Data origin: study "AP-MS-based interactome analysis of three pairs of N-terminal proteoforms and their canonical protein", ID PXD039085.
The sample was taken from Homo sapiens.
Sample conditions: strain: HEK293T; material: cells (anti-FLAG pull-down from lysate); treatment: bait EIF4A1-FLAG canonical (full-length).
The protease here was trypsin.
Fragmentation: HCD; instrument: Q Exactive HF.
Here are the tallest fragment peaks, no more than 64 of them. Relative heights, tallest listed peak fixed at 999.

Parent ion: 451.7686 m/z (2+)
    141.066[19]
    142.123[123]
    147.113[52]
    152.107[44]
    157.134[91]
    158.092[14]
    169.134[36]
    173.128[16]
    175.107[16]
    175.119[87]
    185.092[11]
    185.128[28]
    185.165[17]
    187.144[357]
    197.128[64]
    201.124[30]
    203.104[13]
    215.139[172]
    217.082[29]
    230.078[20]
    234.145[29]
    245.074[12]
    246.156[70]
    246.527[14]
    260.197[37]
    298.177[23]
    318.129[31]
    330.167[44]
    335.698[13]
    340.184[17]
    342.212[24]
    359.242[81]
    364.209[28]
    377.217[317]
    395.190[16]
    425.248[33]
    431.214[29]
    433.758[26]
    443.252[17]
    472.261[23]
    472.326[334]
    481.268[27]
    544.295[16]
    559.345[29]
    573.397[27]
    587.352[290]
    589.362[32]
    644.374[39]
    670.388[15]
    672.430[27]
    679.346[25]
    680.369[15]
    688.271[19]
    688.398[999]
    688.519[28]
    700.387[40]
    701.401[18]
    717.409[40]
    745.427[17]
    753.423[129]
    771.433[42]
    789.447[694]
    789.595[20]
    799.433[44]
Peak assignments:
mz,ion
157.134,int LA-28
158.092,y1-17
175.107,int TT-28
175.119,y1
185.092,int TT-18
185.128,int LA
187.144,a2
197.128,b2-18
203.104,int TT
215.139,b2
217.082,int TD
246.156,y2
298.177,b3-18
318.129,int TTD
330.167,int TDL
335.698,y6-18(2+)
342.212,y3-17
359.242,y3
431.214,b4
443.252,p-17(2+)
472.326,y4
544.295,b5
587.352,y5
670.388,y6-18
688.398,y6
771.433,y7-18
789.447,y7
Sequence: ITTDLLAR, 99%
Modifications: none
Error: -0.7 ppm
Explained intensity: 71%
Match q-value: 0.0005
Observed mass: 901.523 Da
Termini: one end was not made by the enzyme